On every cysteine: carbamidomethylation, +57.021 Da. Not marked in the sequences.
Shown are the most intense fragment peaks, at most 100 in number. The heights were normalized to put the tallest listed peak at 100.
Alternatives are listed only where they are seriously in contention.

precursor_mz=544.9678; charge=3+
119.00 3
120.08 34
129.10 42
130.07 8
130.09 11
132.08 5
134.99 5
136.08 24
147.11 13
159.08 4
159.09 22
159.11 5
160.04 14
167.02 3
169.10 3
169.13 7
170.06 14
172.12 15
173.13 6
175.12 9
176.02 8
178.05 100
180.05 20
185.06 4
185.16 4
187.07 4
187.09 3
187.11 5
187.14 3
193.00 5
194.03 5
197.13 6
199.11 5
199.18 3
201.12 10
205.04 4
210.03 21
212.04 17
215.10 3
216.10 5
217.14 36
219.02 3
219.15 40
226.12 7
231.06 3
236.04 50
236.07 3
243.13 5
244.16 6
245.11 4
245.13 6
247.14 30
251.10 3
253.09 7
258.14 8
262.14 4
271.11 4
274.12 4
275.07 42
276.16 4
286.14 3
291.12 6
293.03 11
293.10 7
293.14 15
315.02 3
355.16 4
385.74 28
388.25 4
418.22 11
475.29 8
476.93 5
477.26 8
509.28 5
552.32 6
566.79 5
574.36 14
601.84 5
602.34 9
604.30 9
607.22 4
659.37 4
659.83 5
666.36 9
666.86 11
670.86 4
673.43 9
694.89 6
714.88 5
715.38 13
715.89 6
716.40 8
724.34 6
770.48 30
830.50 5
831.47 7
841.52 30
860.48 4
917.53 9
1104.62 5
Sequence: MIADVSVSDKIVVEK
Assignment confidence: 0.90
Modifications: none
Molecular formula: C71H125N17O24S
Calculated monoisotopic mass: 1631.8804 Da
Mass error: +0.7 ppm
Bonds covered: 7 of 14
Residues whose order the peaks leave open: M1-I2, D4-V5, S6-V7, D9-V13
Ion assignments:
ion	m/z
y1-H2O	129.10
a2	217.14
y1	147.11
y1-NH3	130.09
y8	917.53
y2-H2O	258.14
y10++	552.32
y13++	694.89
b2	245.13
y7	830.50
b13-NH3++	670.86
y12++	659.37
y2	276.16

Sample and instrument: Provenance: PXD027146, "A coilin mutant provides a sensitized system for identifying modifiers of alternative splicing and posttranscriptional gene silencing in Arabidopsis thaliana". Species: Arabidopsis thaliana. The sample: strain: Col-0; material: seedlings; time: 2 weeks old. Digest: trypsin. Instrument: Q Exactive (fragmentation by HCD).